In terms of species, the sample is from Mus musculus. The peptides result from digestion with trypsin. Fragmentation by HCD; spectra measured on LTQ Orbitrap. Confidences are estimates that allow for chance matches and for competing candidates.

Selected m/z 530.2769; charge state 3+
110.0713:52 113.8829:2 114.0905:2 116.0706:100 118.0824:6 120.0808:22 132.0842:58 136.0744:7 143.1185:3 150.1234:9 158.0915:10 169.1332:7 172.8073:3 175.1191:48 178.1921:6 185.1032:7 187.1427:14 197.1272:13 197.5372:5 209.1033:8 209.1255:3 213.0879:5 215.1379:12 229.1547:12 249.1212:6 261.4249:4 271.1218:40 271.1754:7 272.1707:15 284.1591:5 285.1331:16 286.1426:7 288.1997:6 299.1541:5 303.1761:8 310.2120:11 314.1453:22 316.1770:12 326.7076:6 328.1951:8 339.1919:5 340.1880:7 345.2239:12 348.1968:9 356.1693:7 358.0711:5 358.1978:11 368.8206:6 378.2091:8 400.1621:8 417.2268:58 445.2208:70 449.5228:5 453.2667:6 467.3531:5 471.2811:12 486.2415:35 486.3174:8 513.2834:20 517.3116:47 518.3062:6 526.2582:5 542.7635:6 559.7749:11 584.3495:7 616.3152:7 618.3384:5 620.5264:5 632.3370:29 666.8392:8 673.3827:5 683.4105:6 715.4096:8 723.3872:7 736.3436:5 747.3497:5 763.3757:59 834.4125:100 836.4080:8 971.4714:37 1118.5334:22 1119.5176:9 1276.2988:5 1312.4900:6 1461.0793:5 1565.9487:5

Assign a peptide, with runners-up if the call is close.
(+28.03)-DITLFHAMDTLQR - 0.90

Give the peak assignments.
[(834.4125, "y7"), (116.0706, "a1"), (763.3757, "y6"), (110.0713, "immonium H"), (175.1191, "y1"), (517.3116, "y4"), (971.4714, "y8"), (486.2415, "y8++"), (632.3370, "y5"), (120.0808, "immonium F"), (1118.5334, "y9"), (285.1331, "int FH"), (187.1427, "int IT-CO"), (197.1272, "int IT-H2O"), (471.2811, "b4"), (229.1547, "a2"), (215.1379, "int IT"), (559.7749, "y9++"), (358.1978, "b3"), (158.0915, "y1-NH3"), (303.1761, "y2"), (666.8392, "y11++"), (209.1033, "int HA"), (378.2091, "b6++"), (723.3872, "y12++"), (356.1693, "int FHA"), (616.3152, "y10++"), (340.1880, "b3-H2O"), (453.2667, "b4-H2O")]

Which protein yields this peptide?
Metastasis-associated protein MTA2 (Mta2, Q9R190), residues 228 to 240.